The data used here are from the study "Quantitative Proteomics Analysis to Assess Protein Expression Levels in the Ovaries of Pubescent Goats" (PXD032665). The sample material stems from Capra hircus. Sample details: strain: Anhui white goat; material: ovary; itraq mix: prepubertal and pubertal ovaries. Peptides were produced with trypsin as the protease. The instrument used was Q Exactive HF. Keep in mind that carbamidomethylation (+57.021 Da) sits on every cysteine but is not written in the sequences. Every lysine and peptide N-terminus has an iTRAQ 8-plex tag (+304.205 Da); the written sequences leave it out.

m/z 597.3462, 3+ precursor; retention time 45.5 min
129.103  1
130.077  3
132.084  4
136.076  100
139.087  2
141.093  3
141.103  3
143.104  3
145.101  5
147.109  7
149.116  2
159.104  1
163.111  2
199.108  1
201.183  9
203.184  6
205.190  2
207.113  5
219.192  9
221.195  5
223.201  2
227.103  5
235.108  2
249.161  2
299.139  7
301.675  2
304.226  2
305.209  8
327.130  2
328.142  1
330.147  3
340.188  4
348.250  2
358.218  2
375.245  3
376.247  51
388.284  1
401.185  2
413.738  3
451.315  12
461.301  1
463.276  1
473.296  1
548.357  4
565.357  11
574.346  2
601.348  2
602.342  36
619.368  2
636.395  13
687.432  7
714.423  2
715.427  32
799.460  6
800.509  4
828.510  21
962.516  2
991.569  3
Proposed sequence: APELLYYANK (confidence 99%)
Modified residues: only the fixed ones; Elemental formula: C70[13C]14H132N18[15N]2O22; Calculated monoisotopic mass: 1789.0235 Da; Matched intensity: 76%; Backbone bonds with an ion: 9 of 9; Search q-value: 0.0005; Measured neutral mass: 1789.017 Da; Specificity: one end was not made by the enzyme; Residues the ladder does not order: none
Fragment matches:
ion	m/z
y1+	451.315
y2+	565.357
y3+	636.395
y4+	799.460
y5+	962.516
b1+	376.247
b2+	473.296
b3+	602.342
b4+	715.427
b5+	828.510
b6+	991.569
y3-NH3+	619.368
a1+	348.250
a3+	574.346
a4+	687.432
a5+	800.509
PE-CO internal	199.108
YA-CO internal	207.113
PE internal	227.103
YA internal	235.108
YY-CO internal	299.139
YY internal	327.130
imm(Y)	136.076
cleaved tag	305.209